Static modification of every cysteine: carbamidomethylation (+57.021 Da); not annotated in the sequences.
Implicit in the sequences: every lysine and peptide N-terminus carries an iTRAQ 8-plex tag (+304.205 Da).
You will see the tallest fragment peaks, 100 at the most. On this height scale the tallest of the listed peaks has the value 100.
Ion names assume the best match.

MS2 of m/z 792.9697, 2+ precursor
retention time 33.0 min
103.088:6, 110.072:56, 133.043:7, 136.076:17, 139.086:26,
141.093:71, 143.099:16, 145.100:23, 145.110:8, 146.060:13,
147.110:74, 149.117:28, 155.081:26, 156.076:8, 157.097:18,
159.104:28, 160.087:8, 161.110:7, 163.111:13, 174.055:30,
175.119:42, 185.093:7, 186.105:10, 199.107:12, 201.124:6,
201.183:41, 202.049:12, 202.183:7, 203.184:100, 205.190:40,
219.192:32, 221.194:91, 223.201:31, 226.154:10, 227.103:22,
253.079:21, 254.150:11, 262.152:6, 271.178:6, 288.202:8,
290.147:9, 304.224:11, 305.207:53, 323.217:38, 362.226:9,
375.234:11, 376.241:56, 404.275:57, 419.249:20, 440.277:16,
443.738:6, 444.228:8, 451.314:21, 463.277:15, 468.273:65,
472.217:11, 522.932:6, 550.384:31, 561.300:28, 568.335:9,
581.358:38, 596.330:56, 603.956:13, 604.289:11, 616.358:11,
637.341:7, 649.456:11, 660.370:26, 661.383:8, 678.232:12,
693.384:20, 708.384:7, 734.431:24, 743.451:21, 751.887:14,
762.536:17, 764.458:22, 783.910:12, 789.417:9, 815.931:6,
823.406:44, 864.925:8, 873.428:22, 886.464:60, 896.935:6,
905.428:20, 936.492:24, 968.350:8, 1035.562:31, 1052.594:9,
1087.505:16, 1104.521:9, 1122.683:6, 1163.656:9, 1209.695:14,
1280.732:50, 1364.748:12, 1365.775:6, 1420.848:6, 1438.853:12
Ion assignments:
550.38,y2
649.46,y3
762.54,y4
1122.68,y8
1209.70,y9
463.28,b2
637.34,b4
708.38,b5
823.41,b6
936.49,b7
1035.56,b8
734.43,b9^2
Top candidate: ASSSADLVKV
Match confidence: fairly confident
Also possible: none
Mods: only the fixed ones | Elemental formula: C55[13C]14H121N17[15N]2O22 | Error: -6.0 ppm | Cleavages seen: 8 of 9 | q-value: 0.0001 | Termini: one end was not made by the enzyme | Stretches of unproven order: none

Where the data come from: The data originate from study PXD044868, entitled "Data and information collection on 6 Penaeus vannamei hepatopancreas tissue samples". Species sampled: Penaeus vannamei. Conditions of this sample: material: hepatopancreas; treatment: white spot syndrome virus infection; time: 12 h post infection. Proteins were subjected to digestion with trypsin. Mass spectrometer: Q Exactive HF.